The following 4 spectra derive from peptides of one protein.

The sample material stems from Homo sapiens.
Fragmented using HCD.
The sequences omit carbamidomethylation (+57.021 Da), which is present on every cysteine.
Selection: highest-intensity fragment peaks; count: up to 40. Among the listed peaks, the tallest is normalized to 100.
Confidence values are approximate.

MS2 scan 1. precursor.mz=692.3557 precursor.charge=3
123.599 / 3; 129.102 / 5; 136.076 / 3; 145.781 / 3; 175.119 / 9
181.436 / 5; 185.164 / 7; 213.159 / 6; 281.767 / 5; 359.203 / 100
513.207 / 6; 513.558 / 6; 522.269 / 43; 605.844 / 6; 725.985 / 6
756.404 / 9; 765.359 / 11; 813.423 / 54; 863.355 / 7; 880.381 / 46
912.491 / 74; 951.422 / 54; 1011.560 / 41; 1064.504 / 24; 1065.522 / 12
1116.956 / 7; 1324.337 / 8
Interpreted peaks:
- 175.119: y1 +R
- 359.203: y3 +PS
- 522.269: y4 +Y
- 765.359: y6 +NE
- 880.381: y7 +D
- 951.422: y8 +A
- 1064.504: y9 +I
- 756.404: b7
- 813.423: b8 +G
- 912.491: b9 +V
- 1011.560: b10 +V
- 863.355: y7-NH3
- 185.164: int(VI-CO)
- 213.159: int(VI)
- 136.076: immonium Y
Candidate: VRNDSLAGVVIADNEYPSR (confident)

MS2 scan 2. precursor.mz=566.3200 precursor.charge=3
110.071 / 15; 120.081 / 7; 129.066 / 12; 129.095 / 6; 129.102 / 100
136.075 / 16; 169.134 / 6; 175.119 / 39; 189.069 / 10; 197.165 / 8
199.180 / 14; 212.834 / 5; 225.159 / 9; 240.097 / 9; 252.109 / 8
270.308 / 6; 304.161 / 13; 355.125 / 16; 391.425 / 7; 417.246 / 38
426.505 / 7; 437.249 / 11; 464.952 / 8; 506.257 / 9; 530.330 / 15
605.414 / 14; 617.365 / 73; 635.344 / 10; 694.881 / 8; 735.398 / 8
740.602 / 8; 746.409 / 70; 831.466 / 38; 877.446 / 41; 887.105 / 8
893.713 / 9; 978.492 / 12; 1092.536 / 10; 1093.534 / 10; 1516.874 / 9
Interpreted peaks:
- 175.119: y1 +R
- 304.161: y2 +E
- 417.246: y3 +L
- 530.330: y4 +L
- 617.365: y5 +S
- 746.409: y6 +E
- 877.446: y7 +M
- 978.492: y8 +T
- 1092.536: y9 +N
- 605.414: b5
- 225.159: b2-NH3
- 169.134: b3-H2O++
- 252.109: int(HN)
- 110.071: immonium H
- 1093.534: y9 M+1
Candidate: KIILHNTMESLLER (confident)

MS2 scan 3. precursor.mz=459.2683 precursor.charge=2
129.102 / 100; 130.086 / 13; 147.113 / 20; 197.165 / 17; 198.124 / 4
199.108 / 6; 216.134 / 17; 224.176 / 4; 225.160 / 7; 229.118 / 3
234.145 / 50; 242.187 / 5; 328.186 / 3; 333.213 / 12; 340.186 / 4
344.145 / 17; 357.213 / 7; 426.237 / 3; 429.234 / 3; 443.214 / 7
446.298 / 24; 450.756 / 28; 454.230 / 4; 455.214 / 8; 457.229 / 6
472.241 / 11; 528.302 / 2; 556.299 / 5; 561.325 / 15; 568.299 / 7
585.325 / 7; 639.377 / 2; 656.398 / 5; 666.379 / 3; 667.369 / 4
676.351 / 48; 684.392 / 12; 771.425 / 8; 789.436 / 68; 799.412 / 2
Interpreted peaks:
- 147.113: y1 +K
- 234.145: y2 +S
- 333.213: y3 +V
- 446.298: y4 +L
- 561.325: y5 +D
- 676.351: y6 +D
- 789.436: y7 +L
- 242.187: b2 +KL
- 357.213: b3 +D
- 472.241: b4 +D
- 585.325: b5 +L
- 684.392: b6 +V
- 771.425: b7 +S
- 129.102: y1-H2O
- 130.086: y1-NH3
- 216.134: y2-H2O
- 224.176: b2-H2O
- 225.160: b2-NH3
- 340.186: b3-NH3
- 454.230: b4-H2O
- 455.214: b4-NH3
- 568.299: b5-NH3
- 666.379: b6-H2O
- 667.369: b6-NH3
- 656.398: a6
- 450.756: parent-NH3++
- 229.118: int(LD)
- 328.186: int(DLV)
- 344.145: int(LDD)
- 443.214: int(DDLV)
- 457.229: int(LDDL)
Candidate: KLDDLVSK (confident)

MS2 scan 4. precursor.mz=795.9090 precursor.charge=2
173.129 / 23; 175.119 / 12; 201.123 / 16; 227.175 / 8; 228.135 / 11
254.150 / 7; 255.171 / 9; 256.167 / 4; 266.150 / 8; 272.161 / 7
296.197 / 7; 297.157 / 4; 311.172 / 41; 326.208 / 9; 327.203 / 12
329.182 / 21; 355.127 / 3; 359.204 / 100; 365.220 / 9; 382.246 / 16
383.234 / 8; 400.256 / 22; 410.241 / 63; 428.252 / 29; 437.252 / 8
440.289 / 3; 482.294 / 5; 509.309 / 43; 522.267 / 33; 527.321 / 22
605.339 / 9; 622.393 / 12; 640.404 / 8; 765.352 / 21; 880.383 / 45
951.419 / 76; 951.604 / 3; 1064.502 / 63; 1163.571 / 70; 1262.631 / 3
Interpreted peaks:
- 175.119: y1 +R
- 359.204: y3 +PS
- 522.267: y4 +Y
- 765.352: y6 +NE
- 880.383: y7 +D
- 951.419: y8 +A
- 1064.502: y9 +I
- 1163.571: y10 +V
- 1262.631: y11 +V
- 201.123: b2 +SL
- 272.161: b3 +A
- 329.182: b4 +G
- 428.252: b5 +V
- 527.321: b6 +V
- 640.404: b7 +I
- 254.150: b3-H2O
- 311.172: b4-H2O
- 410.241: b5-H2O
- 509.309: b6-H2O
- 622.393: b7-H2O
- 173.129: a2
- 400.256: a5
- 228.135: int(AGV)
- 256.167: int(GVV)
- 327.203: int(AGVV)
Candidate: SLAGVVIADNEYPSR (confident)

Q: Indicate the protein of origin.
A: Synaptobrevin homolog YKT6 (YKT6, O15498).

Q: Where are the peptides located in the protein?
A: VRNDSLAGVVIADNEYPSR (70-88), SLAGVVIADNEYPSR (74-88), KIILHNTMESLLER (150-163), KLDDLVSK (166-173).

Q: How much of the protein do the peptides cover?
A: The peptides include 41 of the 198 residues of the protein (21%).